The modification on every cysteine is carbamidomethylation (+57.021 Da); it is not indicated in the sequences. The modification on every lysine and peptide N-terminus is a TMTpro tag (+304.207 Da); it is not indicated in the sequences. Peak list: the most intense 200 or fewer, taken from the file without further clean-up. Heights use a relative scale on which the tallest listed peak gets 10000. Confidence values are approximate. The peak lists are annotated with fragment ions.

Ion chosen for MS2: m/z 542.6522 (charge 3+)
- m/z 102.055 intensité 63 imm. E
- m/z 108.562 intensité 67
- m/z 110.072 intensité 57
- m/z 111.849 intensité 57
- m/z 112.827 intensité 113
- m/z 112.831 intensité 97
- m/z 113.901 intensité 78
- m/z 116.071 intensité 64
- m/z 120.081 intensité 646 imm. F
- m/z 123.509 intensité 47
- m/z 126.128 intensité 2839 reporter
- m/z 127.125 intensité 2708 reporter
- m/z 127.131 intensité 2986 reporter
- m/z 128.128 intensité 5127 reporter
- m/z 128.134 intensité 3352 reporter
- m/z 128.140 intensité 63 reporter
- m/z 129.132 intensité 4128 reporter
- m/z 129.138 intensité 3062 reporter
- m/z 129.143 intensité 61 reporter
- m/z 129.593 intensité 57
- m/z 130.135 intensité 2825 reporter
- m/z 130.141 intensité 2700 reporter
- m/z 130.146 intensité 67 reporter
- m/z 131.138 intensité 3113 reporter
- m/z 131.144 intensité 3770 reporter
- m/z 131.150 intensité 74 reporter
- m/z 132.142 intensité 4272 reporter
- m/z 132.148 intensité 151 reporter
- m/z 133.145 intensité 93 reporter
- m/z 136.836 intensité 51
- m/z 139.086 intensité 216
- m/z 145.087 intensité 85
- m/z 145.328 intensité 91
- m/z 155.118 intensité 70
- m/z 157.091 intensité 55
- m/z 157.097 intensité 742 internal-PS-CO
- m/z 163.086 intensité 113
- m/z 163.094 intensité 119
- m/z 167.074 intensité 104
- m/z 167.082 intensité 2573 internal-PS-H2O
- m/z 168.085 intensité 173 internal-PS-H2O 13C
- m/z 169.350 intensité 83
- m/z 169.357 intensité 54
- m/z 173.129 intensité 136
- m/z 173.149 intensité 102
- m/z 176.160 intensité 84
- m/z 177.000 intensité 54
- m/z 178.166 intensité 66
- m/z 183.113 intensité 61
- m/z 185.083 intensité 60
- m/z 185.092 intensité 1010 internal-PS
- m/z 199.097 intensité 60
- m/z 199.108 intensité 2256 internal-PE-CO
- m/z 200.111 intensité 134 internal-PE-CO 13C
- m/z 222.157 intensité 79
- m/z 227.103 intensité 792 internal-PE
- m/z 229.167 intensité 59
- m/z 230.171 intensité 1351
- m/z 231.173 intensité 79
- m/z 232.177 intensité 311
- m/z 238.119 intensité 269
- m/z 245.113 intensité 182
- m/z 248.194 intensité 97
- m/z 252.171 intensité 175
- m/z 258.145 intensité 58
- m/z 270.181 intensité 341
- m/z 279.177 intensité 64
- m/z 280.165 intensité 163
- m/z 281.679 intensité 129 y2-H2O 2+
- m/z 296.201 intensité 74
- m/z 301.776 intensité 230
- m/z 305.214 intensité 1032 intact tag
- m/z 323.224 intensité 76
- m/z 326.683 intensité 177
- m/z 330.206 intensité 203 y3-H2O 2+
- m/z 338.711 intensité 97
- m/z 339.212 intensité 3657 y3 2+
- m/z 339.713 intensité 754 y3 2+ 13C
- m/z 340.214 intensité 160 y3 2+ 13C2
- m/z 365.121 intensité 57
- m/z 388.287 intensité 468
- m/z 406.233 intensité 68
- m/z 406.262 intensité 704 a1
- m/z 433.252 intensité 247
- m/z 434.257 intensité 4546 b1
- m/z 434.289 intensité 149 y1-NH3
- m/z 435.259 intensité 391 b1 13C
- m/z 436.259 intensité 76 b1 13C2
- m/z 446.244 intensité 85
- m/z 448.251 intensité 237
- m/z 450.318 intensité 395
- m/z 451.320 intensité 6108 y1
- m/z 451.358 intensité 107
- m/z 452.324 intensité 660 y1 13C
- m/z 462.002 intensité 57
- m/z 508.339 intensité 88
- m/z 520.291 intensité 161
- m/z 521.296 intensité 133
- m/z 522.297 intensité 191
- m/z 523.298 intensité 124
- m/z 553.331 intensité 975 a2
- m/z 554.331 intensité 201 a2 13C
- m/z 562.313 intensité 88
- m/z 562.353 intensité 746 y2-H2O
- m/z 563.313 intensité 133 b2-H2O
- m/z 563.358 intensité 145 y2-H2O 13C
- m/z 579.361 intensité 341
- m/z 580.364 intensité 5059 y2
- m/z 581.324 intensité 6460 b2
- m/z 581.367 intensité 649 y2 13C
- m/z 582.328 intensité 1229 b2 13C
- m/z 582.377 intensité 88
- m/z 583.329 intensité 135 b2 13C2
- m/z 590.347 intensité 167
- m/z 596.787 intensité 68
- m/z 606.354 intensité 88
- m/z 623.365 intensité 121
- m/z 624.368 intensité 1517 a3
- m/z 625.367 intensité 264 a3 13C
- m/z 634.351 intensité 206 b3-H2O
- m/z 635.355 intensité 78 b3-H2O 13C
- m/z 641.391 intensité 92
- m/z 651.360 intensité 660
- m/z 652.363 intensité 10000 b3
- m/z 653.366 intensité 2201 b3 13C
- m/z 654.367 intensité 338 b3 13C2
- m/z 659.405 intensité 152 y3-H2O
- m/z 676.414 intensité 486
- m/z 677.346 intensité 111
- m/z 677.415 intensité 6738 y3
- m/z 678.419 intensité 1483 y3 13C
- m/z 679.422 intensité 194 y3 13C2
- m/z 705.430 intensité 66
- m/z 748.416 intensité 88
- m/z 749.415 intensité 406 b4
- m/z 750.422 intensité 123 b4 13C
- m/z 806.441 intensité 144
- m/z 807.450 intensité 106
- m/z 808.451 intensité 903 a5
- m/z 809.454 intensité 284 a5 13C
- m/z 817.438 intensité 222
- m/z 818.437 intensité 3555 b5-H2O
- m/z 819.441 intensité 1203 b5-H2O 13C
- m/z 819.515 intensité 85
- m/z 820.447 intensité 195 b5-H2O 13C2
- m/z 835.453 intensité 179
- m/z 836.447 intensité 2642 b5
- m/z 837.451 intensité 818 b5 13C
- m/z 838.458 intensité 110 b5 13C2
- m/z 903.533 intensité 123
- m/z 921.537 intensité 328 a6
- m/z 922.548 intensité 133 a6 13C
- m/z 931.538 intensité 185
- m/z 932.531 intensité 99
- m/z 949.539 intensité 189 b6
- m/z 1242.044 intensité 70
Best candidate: EFAPSIPEK (prob. 99%)
Calculated mass: 1624.9322 Da
Precursor error: +1.6 ppm
Explained intensity: 91%
Bonds covered: 8 of 8
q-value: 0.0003
Precursor neutral mass: 1624.935 Da
Residues whose order the peaks leave open: none

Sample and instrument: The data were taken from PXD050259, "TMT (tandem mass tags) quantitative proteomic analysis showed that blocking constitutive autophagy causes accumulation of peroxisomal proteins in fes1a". The sample was taken from Arabidopsis thaliana. Sample details: material: seedlings; medium: MS solid medium. Enzyme used for proteolysis: trypsin. The peptide ions were fragmented by HCD; the mass spectrometer was Q Exactive HF.